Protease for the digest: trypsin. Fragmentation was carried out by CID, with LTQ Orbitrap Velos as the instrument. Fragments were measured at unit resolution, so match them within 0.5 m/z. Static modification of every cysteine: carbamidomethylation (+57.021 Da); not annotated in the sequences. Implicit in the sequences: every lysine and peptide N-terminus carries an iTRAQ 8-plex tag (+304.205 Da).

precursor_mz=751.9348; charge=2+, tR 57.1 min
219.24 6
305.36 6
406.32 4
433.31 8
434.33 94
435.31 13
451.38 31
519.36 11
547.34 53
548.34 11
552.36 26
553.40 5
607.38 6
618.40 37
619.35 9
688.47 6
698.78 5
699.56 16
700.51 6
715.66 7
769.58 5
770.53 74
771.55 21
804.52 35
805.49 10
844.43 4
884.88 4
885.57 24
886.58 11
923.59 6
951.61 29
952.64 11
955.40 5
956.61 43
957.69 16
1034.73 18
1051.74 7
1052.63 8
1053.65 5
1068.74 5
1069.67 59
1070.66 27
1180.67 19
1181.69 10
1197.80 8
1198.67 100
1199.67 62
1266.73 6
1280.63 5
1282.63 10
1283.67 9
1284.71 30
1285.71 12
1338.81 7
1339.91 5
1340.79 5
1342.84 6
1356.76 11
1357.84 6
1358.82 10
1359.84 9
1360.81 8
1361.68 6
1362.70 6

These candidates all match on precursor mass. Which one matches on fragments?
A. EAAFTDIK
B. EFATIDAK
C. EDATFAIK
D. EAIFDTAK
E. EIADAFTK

The answer is E.

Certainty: 99%
Explained peaks:
y1	451.38
y2	552.36
y3	699.56
y4	770.53
y5	885.57
y6	956.61
y7	1069.67
b1	434.33
b2	547.34
b3	618.40
b5	804.52
b6	951.61
y1-H2O	433.31
y7-H2O	1051.74
b7-H2O	1034.73
a1	406.32
a2	519.36
a6	923.59
b1 isotope	435.31
b2 isotope	548.34
y2 isotope	553.40
b3 isotope	619.35
y3 isotope	700.51
y4 isotope	771.55
b5 isotope	805.49
y5 isotope	886.58
b6 isotope	952.64
y6 isotope	957.69
y7 isotope	1070.66